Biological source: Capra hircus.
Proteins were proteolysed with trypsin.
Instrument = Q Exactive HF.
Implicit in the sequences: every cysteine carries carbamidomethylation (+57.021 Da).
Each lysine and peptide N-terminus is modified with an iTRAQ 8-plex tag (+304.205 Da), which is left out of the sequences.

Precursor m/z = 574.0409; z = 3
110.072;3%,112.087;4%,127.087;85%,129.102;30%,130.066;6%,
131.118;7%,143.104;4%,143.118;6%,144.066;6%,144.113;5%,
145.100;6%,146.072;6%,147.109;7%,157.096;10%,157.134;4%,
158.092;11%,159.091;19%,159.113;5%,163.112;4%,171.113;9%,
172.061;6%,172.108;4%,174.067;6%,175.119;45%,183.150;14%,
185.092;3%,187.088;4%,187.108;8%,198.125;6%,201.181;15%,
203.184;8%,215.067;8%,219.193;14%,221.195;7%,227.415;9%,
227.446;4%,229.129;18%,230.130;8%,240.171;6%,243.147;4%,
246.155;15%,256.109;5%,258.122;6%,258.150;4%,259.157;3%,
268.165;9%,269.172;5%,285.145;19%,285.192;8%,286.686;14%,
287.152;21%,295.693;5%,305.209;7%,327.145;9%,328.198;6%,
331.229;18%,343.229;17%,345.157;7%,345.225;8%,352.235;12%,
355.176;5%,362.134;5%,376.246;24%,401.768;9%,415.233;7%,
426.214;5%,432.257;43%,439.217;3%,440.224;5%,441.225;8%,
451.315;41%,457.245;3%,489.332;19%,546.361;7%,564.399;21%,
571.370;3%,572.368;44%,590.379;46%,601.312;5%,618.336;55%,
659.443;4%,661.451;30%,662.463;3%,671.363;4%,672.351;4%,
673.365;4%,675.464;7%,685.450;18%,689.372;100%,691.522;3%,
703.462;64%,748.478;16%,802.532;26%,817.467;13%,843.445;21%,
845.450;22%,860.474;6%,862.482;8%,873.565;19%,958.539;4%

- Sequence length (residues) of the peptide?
  Peptide length = 11 residues.

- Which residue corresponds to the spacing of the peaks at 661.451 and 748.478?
  The two peaks differ by 87.027; this matches serine (S), residue mass 87.032.

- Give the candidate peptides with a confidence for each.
    ALTLVAVSPLK	near certain, 99%

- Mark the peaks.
  451.315 -> y1, 564.399 -> y2, 661.451 -> y3, 331.229 -> y3++, 748.478 -> y4, 376.246 -> b1, 489.332 -> b2, 590.379 -> b3, 703.462 -> b4, 802.532 -> b5, 873.565 -> b6, 572.368 -> b3-H2O, 685.450 -> b4-H2O, 675.464 -> a4, 305.209 -> intact tag

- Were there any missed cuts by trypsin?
  Zero missed sites.

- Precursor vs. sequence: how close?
  The calculated m/z is 574.0446, so the error is -6.4 ppm.

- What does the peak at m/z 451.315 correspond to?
  m/z 451.315 is y1: the last residue (K), charge 1+.